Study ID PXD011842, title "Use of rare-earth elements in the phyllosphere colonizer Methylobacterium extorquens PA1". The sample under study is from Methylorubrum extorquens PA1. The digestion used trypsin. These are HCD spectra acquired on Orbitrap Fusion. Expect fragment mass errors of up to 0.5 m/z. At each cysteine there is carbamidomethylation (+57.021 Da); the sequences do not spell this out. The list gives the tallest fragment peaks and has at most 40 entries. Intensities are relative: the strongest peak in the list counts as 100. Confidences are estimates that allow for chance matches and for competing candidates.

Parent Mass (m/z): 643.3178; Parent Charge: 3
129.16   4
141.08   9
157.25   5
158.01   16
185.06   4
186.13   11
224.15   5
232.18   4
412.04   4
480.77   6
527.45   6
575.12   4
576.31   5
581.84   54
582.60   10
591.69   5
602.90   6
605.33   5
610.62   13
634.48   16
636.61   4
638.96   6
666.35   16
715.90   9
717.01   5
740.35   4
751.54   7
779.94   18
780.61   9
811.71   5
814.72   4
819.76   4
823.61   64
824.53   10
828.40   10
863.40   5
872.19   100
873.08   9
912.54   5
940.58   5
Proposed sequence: NAPSGAVNQEGQEIAMRR - 0.90
Elemental formula: C77H130N28O28S | Monoisotopic mass: 1926.9330 Da | Explained intensity: 61% | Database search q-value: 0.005
Matched peaks:
129.16   4 (none)
141.08   9 (none)
157.25   5 (none)
158.01   16 (a2 or y1-NH3)
185.06   4 (none)
186.13   11 (b2)
224.15   5 (none)
232.18   4 (none)
412.04   4 (none)
480.77   6 (y8++)
527.45   6 (none)
575.12   4 (none)
576.31   5 (none)
581.84   54 (y16+++)
582.60   10 (none)
591.69   5 (none)
602.90   6 (none)
605.33   5 (none)
610.62   13 (none)
634.48   16 (none)
636.61   4 (none)
638.96   6 (none)
666.35   16 (y11++)
715.90   9 (y12++)
717.01   5 (none)
740.35   4 (none)
751.54   7 (y13++)
779.94   18 (y14++)
780.61   9 (none)
811.71   5 (none)
814.72   4 (none)
819.76   4 (none)
823.61   64 (y15++)
824.53   10 (none)
828.40   10 (none)
863.40   5 (none)
872.19   100 (y16++)
873.08   9 (none)
912.54   5 (none)
940.58   5 (none)